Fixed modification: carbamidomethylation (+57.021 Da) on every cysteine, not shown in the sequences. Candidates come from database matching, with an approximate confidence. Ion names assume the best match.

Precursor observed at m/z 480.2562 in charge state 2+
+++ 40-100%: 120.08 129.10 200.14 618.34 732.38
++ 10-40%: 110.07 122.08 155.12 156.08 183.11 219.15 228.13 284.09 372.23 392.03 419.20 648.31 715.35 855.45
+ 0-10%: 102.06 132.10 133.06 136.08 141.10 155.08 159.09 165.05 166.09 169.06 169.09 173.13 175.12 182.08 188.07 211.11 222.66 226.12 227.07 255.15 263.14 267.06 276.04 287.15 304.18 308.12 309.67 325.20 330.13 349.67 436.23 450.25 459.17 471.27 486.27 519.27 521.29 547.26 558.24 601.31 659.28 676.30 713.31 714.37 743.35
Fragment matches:
- y1 +F, 166.09
- y4 +RGA, 450.25
- y5 +A, 521.29
- y6 +P, 618.34
- y6^2+, 309.67
- y7 +N, 732.38
- b2 +NI, 228.13
- y6-NH3, 601.31
- y7-NH3, 715.35
- b2-NH3, 211.11
- a2, 200.14
- internal-PAR, 325.20
- imm. F, 120.08
Best match: NINPARGAF
Certainty: very high
Modified residues: none | Formula: C42H66N14O12 | Theoretical neutral mass: 958.4985 Da | Share of listed intensity explained: 47% | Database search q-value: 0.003 | Protein's organism: Caenorhabditis elegans | Residues the ladder does not order: N1-I2, R6-A8

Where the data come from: Species sampled: Caenorhabditis elegans. Enzymatic digestion was performed using chymotrypsin.